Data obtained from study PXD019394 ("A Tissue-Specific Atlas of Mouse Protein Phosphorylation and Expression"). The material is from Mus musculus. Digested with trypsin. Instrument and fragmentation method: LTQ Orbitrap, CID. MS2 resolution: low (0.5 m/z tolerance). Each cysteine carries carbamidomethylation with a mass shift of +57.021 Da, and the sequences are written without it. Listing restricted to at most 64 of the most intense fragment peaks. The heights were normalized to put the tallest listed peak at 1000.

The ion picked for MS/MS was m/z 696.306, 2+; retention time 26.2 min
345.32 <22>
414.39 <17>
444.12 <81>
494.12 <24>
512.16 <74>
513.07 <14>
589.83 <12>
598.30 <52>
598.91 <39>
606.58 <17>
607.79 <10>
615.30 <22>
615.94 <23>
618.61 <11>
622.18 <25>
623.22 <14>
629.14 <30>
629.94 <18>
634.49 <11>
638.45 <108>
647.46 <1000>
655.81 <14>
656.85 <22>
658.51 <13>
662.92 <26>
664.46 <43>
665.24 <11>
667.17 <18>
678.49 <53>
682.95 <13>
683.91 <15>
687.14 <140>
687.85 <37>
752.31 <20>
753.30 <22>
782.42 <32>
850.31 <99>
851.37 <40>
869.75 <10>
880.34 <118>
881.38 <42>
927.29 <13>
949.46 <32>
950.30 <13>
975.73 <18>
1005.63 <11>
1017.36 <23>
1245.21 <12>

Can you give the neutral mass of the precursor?
First m/z − 1.00728, then × 2: 1390.597 Da.

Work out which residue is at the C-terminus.
K = lysine.

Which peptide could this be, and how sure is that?
KVM[+15.9949]S[+79.9663]PLQS[+79.9663]PTK - high

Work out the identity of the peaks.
[(345.32, "y3"), (444.12, "b4-H3PO4"), (494.12, "y4-H2O"), (512.16, "y4"), (513.07, "y4 M+1"), (647.46, "precursor-H3PO4^2"), (687.14, "precursor-H2O^2"), (753.30, "y6"), (782.42, "b7-H3PO4"), (850.31, "y7"), (851.37, "y7 M+1"), (880.34, "b7"), (881.38, "b7 M+1"), (949.46, "b8-H3PO4"), (950.30, "b8-H3PO4 M+1"), (1017.36, "y8")]

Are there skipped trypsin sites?
1, located after K1.

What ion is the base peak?
You are looking at precursor-H3PO4^2 at m/z 647.46, which corresponds to the whole peptide after loss of phosphoric acid.